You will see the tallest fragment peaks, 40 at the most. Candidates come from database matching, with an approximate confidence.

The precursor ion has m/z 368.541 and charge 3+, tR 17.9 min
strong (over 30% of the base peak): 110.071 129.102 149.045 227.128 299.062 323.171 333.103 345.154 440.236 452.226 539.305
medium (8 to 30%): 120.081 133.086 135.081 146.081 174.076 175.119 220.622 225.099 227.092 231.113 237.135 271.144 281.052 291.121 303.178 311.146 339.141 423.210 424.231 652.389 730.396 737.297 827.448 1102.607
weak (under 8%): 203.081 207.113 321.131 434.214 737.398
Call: HSNLIVHQR
P(correct): 99%
Modifications: none
Elemental formula: C47H78N18O13
Monoisotopic mass: 1102.5996 Da
Bonds covered: 7 of 8
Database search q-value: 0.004
Source protein: Zinc finger protein 134 (ZNF134, P52741)
Position in protein: 272-280
Assignments: 110.071 (imm(H)) | 175.119 (y1) | 220.622 (y3²⁺) | 225.099 (b2) | 303.178 (y2) | 311.146 (a3) | 321.131 (b3-H2O) | 339.141 (b3) | 423.210 (y3-NH3) | 424.231 (a4) | 434.214 (b4-H2O) | 440.236 (y3) | 452.226 (b4) | 539.305 (y4) | 652.389 (y5)

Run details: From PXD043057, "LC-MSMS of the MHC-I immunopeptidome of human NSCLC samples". Sample: Homo sapiens. The sample: material: lung tumor tissue; clinical group: non-small cell lung carcinoma; extract: MHC class I immunoprecipitation (W6/32), eluted peptides. Digestion protocol: none (no protease). Data were collected on orbitrap.